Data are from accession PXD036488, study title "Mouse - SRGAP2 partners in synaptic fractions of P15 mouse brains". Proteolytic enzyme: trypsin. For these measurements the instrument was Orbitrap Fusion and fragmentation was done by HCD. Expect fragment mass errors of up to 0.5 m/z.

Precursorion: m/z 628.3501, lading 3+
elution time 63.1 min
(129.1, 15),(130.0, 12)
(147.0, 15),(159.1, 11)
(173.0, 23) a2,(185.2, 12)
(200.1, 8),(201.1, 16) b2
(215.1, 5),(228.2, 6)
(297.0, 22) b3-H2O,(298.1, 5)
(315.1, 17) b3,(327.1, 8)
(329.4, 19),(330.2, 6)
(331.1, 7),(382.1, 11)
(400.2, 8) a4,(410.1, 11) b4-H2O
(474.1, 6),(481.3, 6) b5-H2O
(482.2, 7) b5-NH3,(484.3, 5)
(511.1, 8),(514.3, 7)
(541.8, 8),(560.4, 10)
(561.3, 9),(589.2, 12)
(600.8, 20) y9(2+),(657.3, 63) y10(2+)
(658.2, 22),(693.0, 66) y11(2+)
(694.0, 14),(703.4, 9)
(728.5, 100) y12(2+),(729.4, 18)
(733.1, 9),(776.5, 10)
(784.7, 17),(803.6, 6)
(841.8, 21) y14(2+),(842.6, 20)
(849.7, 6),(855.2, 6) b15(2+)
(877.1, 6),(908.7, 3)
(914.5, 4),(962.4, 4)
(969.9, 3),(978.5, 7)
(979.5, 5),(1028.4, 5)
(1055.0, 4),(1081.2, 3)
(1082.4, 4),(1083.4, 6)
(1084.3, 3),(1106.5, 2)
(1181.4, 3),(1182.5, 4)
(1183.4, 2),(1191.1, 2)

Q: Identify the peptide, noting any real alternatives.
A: EANLAAIIERLQEKER
ID confidence: 99%